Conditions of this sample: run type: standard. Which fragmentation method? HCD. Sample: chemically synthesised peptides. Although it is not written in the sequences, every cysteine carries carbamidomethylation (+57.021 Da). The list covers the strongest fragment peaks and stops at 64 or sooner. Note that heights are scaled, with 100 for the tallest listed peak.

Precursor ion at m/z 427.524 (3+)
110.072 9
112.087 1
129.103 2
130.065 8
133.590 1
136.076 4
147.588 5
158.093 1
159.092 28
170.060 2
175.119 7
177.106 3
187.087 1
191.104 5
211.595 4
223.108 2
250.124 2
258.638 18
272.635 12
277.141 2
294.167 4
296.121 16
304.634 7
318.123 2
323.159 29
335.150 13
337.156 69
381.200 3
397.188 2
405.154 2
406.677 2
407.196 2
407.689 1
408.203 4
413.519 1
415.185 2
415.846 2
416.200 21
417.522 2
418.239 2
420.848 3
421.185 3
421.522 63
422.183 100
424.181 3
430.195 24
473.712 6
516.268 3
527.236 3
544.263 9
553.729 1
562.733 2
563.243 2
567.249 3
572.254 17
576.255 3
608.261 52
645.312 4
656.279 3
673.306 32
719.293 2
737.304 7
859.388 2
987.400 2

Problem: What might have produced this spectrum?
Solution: HRSYEWSCR
Estimated probability: 0.99

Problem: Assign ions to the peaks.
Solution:
m/z 110.072: immonium H
m/z 112.087: immonium R-NH3
m/z 136.076: immonium Y
m/z 147.588: b2++
m/z 158.093: y1-NH3+
m/z 159.092: immonium W
m/z 175.119: y1+
m/z 191.104: b3++
m/z 211.595: y3++
m/z 272.635: b4++
m/z 277.141: b2-NH3+
m/z 294.167: b2+
m/z 296.121: y4-NH3++
m/z 304.634: y4++
m/z 318.123: y2-NH3+
m/z 335.150: y2+
m/z 337.156: b5++
m/z 381.200: b3+
m/z 405.154: y3-NH3+
m/z 421.522: prec-H2O+++
m/z 422.183: y3+
m/z 430.195: b6++
m/z 473.712: b7++
m/z 516.268: a4+
m/z 527.236: b4-NH3+
m/z 544.263: b4+
m/z 553.729: b8++
m/z 572.254: y8++
m/z 608.261: y4+
m/z 645.312: a5+
m/z 656.279: b5-NH3+
m/z 673.306: b5+
m/z 719.293: y5-H2O+
m/z 737.304: y5+
m/z 859.388: b6+
m/z 987.400: y7+

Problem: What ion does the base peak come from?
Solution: The identity of the m/z 422.183 peak is y3+: the last 3 residues (SCR), charge 1+.

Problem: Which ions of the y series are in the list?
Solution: y1, y2, y3, y4, y5, y7 and y8.